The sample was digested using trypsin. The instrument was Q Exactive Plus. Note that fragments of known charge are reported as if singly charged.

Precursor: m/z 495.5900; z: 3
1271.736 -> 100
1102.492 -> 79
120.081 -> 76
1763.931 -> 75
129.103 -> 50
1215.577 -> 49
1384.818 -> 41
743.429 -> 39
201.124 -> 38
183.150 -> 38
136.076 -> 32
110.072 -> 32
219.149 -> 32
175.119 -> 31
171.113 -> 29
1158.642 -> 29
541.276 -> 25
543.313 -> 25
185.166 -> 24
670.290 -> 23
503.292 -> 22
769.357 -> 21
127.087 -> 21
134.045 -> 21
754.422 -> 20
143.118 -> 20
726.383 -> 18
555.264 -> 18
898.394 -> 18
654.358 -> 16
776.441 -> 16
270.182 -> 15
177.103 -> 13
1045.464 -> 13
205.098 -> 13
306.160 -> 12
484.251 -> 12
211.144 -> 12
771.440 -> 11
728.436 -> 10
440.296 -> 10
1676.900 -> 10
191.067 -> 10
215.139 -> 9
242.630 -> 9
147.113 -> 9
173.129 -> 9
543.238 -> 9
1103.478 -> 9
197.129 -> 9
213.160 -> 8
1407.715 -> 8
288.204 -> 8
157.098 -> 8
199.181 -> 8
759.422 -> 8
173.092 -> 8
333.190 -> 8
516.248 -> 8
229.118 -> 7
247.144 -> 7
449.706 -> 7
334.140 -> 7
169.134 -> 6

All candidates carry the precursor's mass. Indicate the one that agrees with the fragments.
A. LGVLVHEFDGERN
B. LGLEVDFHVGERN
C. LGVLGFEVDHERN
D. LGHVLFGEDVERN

The answer is C. Ion matches (b and y): 4 for A, 1 for B, 10 for C and 1 for D.

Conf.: secure, 99%
Fragment annotation:
1102.492 → y9
120.081 → F immonium
1215.577 → y10
110.072 → H immonium
171.113 → b2
670.290 → y5
769.357 → y6
143.118 → a2
555.264 → y4
898.394 → y7
270.182 → b3
1045.464 → y8
543.238 → y9-17^2
449.706 → y7^2
334.140 → internal GFE